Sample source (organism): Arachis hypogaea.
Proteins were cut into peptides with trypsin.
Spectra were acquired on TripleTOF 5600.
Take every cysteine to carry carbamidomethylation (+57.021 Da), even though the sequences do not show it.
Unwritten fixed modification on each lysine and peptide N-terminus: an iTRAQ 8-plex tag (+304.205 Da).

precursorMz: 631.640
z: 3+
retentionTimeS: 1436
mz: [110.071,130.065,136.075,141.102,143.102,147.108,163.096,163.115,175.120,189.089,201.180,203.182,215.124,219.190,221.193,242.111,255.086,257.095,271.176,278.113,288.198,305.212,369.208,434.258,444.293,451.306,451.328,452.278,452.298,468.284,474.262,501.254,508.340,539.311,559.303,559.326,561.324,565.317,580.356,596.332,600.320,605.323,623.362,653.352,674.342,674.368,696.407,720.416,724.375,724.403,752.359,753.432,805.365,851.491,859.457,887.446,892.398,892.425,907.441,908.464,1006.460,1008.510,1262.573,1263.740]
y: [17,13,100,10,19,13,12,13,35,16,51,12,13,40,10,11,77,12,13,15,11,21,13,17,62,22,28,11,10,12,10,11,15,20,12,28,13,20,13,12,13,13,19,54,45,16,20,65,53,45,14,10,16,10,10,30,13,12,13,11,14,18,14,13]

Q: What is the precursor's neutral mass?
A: 1891.898 Da, obtained as 3 × (m/z − 1.00728).

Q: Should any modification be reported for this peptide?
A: Yes, it has deamidation on N11.

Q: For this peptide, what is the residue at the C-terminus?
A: The residue is arginine (R).

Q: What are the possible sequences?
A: FGSGAYNSMDN[Deamidated]GVLR (98%)

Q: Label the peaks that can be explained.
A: imm. Y = 136.075; y4 = 444.293; b4 = 653.352; y6 = 674.342; b5 = 724.403; y1 = 175.120; b6 = 887.446; y5 = 559.326; intact tag = 305.212; y9 = 1006.460; y2-17 = 271.176; b3 = 596.332; y8 = 892.425; y2 = 288.198; b1 = 452.278; a6 = 859.457